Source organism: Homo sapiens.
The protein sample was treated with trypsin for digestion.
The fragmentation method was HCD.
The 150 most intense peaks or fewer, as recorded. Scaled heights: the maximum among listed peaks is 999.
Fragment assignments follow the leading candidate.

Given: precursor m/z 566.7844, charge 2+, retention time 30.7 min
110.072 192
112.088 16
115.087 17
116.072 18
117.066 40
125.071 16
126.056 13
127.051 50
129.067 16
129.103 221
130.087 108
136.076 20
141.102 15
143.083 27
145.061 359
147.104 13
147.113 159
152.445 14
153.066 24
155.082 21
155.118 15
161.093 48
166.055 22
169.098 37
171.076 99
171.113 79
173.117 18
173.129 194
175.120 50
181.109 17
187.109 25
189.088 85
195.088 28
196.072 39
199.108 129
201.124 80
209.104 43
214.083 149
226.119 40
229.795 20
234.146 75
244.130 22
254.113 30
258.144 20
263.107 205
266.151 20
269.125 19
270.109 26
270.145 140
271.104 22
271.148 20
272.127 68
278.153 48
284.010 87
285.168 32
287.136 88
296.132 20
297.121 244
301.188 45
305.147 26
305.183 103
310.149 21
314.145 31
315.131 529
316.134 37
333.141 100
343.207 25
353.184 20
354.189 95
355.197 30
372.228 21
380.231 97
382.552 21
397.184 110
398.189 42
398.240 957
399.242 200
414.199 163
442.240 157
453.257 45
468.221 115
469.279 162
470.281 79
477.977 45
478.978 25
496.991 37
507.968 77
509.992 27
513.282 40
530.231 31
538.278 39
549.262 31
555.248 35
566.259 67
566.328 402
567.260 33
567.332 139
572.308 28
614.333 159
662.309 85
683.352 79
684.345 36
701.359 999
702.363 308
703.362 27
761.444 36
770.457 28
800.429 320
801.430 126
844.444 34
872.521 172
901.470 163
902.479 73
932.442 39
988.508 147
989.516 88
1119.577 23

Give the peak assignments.
147.113 [y1]; 234.146 [y2]; 305.183 [y3]; 442.240 [y4]; 513.282 [y5]; 614.333 [y6]; 701.359 [y7]; 800.429 [y8]; 901.470 [y9]; 988.508 [y10]; 145.061 [b1]; 333.141 [b3]; 129.103 [y1-H2O]; 130.087 [y1-NH3]; 683.352 [y7-H2O]; 214.083 [b2-H2O]; 315.131 [b3-H2O]; 414.199 [b4-H2O]; 117.066 [a1]; 305.147 [a3]; 161.093 [internal-ST-CO]; 169.098 [internal-VS-H2O]; 171.076 [internal-ST-H2O]; 173.129 [internal-TV-CO]; 181.109 [internal-AH-CO]; 187.109 [internal-VS]; 189.088 [internal-ST]; 201.124 [internal-TV]; 209.104 [internal-AH]; 310.149 [internal-TAH]; 397.184 [internal-STAH]; 110.072 [immonium H]; 316.134 [b3-H2O iso1]; 398.189 [internal-STAH iso1]; 702.363 [y7 iso1]; 703.362 [y7 iso2]; 801.430 [y8 iso1]; 902.479 [y9 iso1]; 989.516 [y10 iso1]

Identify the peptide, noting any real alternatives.
(+43.01)-TSTVSTAHASK
Confidence: 99%

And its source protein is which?
Ral GTPase-activating protein subunit beta (RALGAPB, Q86X10), residues 398 to 408.

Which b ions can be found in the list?
b1 and b3.

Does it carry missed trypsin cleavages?
No, none.